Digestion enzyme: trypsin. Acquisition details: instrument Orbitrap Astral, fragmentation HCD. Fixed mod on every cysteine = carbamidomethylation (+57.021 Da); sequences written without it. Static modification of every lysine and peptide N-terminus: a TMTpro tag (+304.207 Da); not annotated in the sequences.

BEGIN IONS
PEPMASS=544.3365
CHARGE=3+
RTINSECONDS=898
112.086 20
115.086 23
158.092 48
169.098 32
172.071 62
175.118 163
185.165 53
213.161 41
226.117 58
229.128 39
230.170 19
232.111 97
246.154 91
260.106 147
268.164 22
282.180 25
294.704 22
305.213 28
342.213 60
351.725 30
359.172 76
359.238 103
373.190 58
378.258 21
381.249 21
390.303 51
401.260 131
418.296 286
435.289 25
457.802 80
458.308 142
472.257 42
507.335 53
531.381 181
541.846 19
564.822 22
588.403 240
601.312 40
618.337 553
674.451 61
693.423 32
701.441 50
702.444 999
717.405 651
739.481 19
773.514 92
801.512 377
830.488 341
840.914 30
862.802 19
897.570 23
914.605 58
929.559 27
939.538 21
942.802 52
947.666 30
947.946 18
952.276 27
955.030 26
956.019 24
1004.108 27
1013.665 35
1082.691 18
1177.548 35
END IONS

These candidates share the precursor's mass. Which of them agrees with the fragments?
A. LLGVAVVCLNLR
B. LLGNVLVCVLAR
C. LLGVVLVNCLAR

Option B. In terms of matched b and y ions, the counts are 4 for A, 15 for B and 6 for C.

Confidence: very high
Interpreted peaks:
y1 175.118
y2 246.154
y3 359.238
y4 458.308
y5 618.337
y6 717.405
y7 830.488
y8 929.559
b1 418.296
b2 531.381
b3 588.403
b4 702.444
b5 801.512
b6 914.605
b7 1013.665
y1-NH3 158.092
y2-NH3 229.128
y3-NH3 342.213
y5-NH3 601.312
b6-NH3 897.570
a1 390.303
a4 674.451
a5 773.514
int GN 172.071
int VL-CO 185.165
int VL 213.161
int VC-CO 232.111
int VC 260.106
int VCV 359.172
int LVC 373.190
int VLVC 472.257
Imm-R-NH3 112.086
cleaved tag 305.213